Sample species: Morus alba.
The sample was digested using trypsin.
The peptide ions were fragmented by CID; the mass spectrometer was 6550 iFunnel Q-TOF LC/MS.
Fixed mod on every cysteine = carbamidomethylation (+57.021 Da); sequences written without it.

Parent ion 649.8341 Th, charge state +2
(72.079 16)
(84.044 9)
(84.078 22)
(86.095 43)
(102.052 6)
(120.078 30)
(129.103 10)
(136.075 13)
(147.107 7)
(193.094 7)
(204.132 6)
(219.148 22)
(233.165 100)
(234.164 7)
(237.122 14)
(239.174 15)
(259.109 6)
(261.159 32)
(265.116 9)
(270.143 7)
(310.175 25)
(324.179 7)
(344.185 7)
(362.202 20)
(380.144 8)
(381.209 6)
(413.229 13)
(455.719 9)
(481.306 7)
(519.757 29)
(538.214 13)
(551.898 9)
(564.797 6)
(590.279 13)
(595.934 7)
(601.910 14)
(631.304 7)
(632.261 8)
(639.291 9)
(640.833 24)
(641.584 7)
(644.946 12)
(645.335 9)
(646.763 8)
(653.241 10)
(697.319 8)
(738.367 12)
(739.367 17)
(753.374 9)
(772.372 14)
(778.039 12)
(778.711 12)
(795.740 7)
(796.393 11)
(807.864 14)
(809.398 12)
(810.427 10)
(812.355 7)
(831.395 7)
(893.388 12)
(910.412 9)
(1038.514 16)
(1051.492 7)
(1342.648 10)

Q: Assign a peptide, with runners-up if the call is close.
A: FLTQAVEEAYK (firm)

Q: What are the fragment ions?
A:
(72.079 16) Imm-V
(84.044 9) Imm-E-18
(84.078 22) n/a
(86.095 43) Imm-L/I
(102.052 6) n/a
(120.078 30) Imm-F
(129.103 10) y1-18
(136.075 13) Imm-Y
(147.107 7) n/a
(193.094 7) n/a
(204.132 6) n/a
(219.148 22) n/a
(233.165 100) a2
(234.164 7) n/a
(237.122 14) n/a
(239.174 15) n/a
(259.109 6) n/a
(261.159 32) b2
(265.116 9) n/a
(270.143 7) n/a
(310.175 25) y2
(324.179 7) n/a
(344.185 7) n/a
(362.202 20) b3
(380.144 8) n/a
(381.209 6) y3
(413.229 13) n/a
(455.719 9) n/a
(481.306 7) n/a
(519.757 29) y9(2+)
(538.214 13) n/a
(551.898 9) n/a
(564.797 6) n/a
(590.279 13) n/a
(595.934 7) n/a
(601.910 14) n/a
(631.304 7) n/a
(632.261 8) n/a
(639.291 9) y5
(640.833 24) p-18(2+)
(641.584 7) n/a
(644.946 12) n/a
(645.335 9) n/a
(646.763 8) n/a
(653.241 10) n/a
(697.319 8) n/a
(738.367 12) y6
(739.367 17) n/a
(753.374 9) n/a
(772.372 14) b7-17
(778.039 12) n/a
(778.711 12) n/a
(795.740 7) n/a
(796.393 11) n/a
(807.864 14) n/a
(809.398 12) y7
(810.427 10) n/a
(812.355 7) n/a
(831.395 7) n/a
(893.388 12) n/a
(910.412 9) n/a
(1038.514 16) y9
(1051.492 7) n/a
(1342.648 10) n/a